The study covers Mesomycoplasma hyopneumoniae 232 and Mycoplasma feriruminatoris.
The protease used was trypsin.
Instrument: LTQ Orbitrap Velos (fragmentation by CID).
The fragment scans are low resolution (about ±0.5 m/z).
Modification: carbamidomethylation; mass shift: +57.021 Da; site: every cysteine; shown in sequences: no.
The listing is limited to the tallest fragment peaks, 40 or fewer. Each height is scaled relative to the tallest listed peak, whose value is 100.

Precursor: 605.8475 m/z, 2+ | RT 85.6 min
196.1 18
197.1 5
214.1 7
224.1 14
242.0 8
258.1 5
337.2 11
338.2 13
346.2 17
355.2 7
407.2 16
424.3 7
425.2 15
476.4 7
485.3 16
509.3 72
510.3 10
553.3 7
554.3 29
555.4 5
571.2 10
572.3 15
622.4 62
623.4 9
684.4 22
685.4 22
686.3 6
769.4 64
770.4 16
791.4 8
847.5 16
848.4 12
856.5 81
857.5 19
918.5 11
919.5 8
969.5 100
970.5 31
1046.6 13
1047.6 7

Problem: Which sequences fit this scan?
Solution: QILSFLYAQK (secure, 99%)

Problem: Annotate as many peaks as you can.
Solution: a2 at 214.1, b2-H2O at 224.1, b2 at 242.0, y2-NH3 at 258.1, b3-H2O at 337.2, b3-NH3 at 338.2, y3 at 346.2, b3 at 355.2, b4-H2O at 424.3, b4-NH3 at 425.2, y8-H2O²⁺ at 476.4, y8²⁺ at 485.3, y4 at 509.3, y4 13C at 510.3, b5-H2O at 571.2, b5-NH3 at 572.3, y5 at 622.4, y5 13C at 623.4, b6-H2O at 684.4, y6 at 769.4, y6 13C at 770.4, b7-H2O at 847.5, y7 at 856.5, y7 13C at 857.5, b8-H2O at 918.5, y8 at 969.5, y8 13C at 970.5, b9-H2O at 1046.6

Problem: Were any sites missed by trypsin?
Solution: No.

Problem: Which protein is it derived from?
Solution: Large ribosomal subunit protein bL17 (rplQ, Q601I8, Mesomycoplasma hyopneumoniae), residues 63 to 72.

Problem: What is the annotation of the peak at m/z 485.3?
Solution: At m/z 485.3 the ion is y8²⁺, which denotes the last 8 residues (LSFLYAQK), charge 2+.

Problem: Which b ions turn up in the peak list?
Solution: b2 and b3.